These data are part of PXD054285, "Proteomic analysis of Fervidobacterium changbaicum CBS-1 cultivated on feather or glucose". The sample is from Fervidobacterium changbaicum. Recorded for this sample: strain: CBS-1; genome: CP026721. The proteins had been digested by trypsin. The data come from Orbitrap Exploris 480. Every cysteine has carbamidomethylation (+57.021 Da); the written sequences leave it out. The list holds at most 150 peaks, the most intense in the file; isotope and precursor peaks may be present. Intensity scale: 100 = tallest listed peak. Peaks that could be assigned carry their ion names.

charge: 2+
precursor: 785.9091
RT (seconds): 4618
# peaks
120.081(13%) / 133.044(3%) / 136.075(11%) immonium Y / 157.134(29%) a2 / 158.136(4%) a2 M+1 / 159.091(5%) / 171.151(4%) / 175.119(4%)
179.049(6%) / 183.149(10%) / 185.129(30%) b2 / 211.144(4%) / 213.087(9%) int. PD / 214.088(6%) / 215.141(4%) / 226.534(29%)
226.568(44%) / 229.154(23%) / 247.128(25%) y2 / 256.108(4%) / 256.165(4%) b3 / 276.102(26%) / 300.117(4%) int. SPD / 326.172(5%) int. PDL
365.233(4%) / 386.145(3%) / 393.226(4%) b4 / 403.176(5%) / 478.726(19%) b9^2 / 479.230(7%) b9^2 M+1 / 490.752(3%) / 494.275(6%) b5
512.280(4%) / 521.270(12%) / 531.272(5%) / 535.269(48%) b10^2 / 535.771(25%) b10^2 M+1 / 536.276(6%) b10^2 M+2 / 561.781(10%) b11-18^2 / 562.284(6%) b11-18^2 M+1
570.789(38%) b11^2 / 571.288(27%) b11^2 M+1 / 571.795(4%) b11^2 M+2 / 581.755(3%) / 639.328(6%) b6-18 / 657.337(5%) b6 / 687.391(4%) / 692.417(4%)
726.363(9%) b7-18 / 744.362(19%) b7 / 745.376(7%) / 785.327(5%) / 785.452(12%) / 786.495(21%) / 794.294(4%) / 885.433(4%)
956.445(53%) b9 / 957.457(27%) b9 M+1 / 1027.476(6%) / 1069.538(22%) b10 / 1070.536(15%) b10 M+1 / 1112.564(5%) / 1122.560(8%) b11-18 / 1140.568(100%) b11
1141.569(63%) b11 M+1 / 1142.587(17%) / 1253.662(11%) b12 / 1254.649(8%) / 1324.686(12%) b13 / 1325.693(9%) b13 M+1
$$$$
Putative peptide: ALAHTYSPDLAIAID
Confidence: 0.99
Matched intensity: 68%; Bond coverage: 11 of 14; Protein: M42 family peptidase (CBS1_01645, A0ABX5QQC6); Location: 210-224; Taxon: Fervidobacterium changbaicum; Measured neutral mass: 1569.804 Da; Termini: one end was not made by the enzyme; Stretches of unproven order: A1-L2, P8-D9, I14-D15